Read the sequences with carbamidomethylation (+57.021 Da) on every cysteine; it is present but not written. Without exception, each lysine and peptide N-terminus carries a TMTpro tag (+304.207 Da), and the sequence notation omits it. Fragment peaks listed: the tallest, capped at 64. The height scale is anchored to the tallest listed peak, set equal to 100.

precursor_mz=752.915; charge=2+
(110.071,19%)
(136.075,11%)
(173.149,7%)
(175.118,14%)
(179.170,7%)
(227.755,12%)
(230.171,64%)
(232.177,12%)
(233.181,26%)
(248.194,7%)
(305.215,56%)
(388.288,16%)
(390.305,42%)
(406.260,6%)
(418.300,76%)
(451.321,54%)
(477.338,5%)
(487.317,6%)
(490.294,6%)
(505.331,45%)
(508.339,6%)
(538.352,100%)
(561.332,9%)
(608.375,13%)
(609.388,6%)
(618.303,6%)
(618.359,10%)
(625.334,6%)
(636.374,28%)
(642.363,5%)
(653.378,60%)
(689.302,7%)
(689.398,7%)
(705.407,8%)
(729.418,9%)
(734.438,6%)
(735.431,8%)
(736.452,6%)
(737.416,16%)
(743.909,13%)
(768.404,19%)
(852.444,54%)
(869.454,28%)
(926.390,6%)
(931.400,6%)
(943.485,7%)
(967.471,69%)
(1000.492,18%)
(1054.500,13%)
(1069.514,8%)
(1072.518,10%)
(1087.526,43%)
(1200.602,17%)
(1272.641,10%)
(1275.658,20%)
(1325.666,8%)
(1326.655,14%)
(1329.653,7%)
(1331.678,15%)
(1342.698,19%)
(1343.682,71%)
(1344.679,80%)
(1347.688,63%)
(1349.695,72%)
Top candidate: LSMTDDSK
P(correct): 99%
Backbone bonds with an ion: 7 of 7
Protein: Dual E2 ubiquitin-conjugating enzyme/E3 ubiquitin-protein ligase BIRC6 (BIRC6, Q9NR09)
Location: 3577-3584
Precursor neutral mass: 1503.815 Da
Ions assigned: 305.215 -> intact tag, 390.305 -> a1, 418.300 -> b1, 451.321 -> y1, 477.338 -> a2, 487.317 -> b2-H2O, 505.331 -> b2, 538.352 -> y2, 608.375 -> a3, 618.359 -> b3-H2O, 636.374 -> b3, 653.378 -> y3, 737.416 -> b4, 743.909 -> parent-H2O^2+, 768.404 -> y4, 852.444 -> b5, 869.454 -> y5, 967.471 -> b6, 1000.492 -> y6, 1054.500 -> b7, 1069.514 -> y7-H2O, 1087.526 -> y7

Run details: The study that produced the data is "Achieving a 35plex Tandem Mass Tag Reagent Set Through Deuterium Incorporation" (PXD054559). The sample was prepared from Homo sapiens. The sample: material: cells. Proteins were subjected to digestion with trypsin. The fragments were produced by HCD.